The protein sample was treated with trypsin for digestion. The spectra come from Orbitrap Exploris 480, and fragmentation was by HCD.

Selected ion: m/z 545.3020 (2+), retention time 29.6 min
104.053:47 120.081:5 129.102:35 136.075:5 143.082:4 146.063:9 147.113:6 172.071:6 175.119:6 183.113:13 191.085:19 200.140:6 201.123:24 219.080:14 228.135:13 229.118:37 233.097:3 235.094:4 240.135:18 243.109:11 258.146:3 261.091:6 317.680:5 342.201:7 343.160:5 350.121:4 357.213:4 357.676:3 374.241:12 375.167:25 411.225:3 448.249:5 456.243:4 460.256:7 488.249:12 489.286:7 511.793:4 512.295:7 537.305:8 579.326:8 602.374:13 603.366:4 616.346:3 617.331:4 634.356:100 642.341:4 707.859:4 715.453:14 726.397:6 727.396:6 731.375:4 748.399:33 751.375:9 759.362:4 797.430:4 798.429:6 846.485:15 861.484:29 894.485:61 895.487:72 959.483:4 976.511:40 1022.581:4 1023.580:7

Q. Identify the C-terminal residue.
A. That is lysine (K).

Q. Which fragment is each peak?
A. 147.113 = y1, 374.241 = y3, 537.305 = y4, 634.356 = y5, 317.680 = y5 2+, 748.399 = y6, 861.484 = y7, 976.511 = y8, 229.118 = b2, 342.201 = b3, 456.243 = b4, 129.102 = y1-H2O, 357.213 = y3-NH3, 617.331 = y5-NH3, 731.375 = y6-NH3, 959.483 = y8-NH3, 201.123 = a2, 343.160 = int(DLN), 375.167 = int(NPY), 488.249 = int(LNPY), 136.075 = immonium Y

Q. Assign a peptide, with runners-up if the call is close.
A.
1) IDLNPYNIK: 99%

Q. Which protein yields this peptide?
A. Serine 3-dehydrogenase (Celly_1136, F0RFL6, Cellulophaga lytica), residues 169 to 177.